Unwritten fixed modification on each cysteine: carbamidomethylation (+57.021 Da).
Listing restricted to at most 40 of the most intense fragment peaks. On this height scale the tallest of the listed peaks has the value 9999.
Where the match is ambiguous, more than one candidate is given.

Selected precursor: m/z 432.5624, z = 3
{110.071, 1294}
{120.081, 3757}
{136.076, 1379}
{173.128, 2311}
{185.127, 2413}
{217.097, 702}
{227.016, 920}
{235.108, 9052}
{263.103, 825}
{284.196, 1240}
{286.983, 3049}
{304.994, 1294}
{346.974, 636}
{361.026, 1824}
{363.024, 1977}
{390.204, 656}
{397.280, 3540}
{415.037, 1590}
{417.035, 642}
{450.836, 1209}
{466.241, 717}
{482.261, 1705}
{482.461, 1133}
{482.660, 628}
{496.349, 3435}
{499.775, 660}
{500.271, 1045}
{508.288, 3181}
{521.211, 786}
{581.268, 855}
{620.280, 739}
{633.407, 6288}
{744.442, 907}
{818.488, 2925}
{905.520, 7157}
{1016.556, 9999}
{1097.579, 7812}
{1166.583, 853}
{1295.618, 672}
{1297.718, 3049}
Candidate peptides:
#1 DFQSGQHVIVR(+10), confident
PTMs: a heavy SILAC label on R11
Elemental formula: C50[13C]6H88N14[15N]4O17
Theoretical neutral mass: 1294.6658 Da
Intensity explained: 59%
Cleavages seen: 8 of 10
Source protein: Vesicle-fusing ATPase (NSF, P46459)
Position in protein: 28-38
Organism: Homo sapiens
Assignments:
{110.071, 1294} imm(H)
{120.081, 3757} imm(F)
{136.076, 1379} unassigned
{173.128, 2311} unassigned
{185.127, 2413} y1
{217.097, 702} unassigned
{227.016, 920} unassigned
{235.108, 9052} a2
{263.103, 825} b2
{284.196, 1240} y2
{286.983, 3049} unassigned
{304.994, 1294} unassigned
{346.974, 636} unassigned
{361.026, 1824} unassigned
{363.024, 1977} unassigned
{390.204, 656} unassigned
{397.280, 3540} y3
{415.037, 1590} unassigned
{417.035, 642} unassigned
{450.836, 1209} unassigned
{466.241, 717} unassigned
{482.261, 1705} unassigned
{482.461, 1133} unassigned
{482.660, 628} unassigned
{496.349, 3435} y4
{499.775, 660} unassigned
{500.271, 1045} unassigned
{508.288, 3181} y9-H2O++
{521.211, 786} unassigned
{581.268, 855} unassigned
{620.280, 739} unassigned
{633.407, 6288} y5
{744.442, 907} y6-NH3
{818.488, 2925} y7
{905.520, 7157} y8
{1016.556, 9999} y9-NH3
{1097.579, 7812} unassigned
{1166.583, 853} unassigned
{1295.618, 672} unassigned
{1297.718, 3049} unassigned

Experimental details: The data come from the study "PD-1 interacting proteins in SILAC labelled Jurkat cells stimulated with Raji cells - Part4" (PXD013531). Taxon: Homo sapiens. Sample conditions: strain: Jurkat T cells with heavy-labelled Raji B cells; material: PD-1-OST affinity-purified complexes from cell lysate; extract: Strep-Tactin affinity purification. Digestion was done with trypsin. MS used: Orbitrap Fusion Lumos. Peaks come from MaxQuant's processed lists, in which most multiply charged fragments are given as 1+.